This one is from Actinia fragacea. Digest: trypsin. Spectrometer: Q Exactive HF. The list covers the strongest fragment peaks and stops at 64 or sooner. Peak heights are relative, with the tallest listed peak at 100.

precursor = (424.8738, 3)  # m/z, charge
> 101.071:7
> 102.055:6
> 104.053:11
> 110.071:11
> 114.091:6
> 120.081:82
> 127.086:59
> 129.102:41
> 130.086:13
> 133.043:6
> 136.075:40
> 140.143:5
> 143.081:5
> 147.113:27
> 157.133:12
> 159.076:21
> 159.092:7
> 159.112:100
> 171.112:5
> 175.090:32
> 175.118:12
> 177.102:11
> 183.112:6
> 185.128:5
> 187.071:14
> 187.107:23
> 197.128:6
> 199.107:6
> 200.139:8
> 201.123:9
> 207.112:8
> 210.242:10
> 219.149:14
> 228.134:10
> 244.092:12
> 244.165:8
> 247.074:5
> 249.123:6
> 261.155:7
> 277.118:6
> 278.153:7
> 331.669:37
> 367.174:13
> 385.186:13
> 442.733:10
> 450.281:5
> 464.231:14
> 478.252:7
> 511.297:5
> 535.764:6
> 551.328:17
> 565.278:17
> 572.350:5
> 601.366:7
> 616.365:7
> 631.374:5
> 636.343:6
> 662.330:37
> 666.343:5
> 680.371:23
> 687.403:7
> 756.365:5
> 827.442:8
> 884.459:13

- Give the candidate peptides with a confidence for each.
  AMDAGFETFRK 0.99

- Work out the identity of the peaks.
  102.055,immonium E
104.053,immonium M
120.081,immonium F
129.102,y1-H2O
130.086,y1-NH3
147.113,y1
175.090,a2
244.092,DAG internal
442.733,y7++
450.281,y3
478.252,y8++
535.764,y9++
551.328,y4
680.371,y5
827.442,y6
884.459,y7

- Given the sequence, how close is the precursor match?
  The error is +2.1 ppm, given a calculated m/z of 424.8729.

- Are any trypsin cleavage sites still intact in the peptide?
  1 altogether: after R10.

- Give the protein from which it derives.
  LOW QUALITY PROTEIN: guanylate-binding protein 4-like (LOC116302812, A0A6P8INV6, Actinia tenebrosa), residues 376 to 386; number of other genes with the same peptide: 1.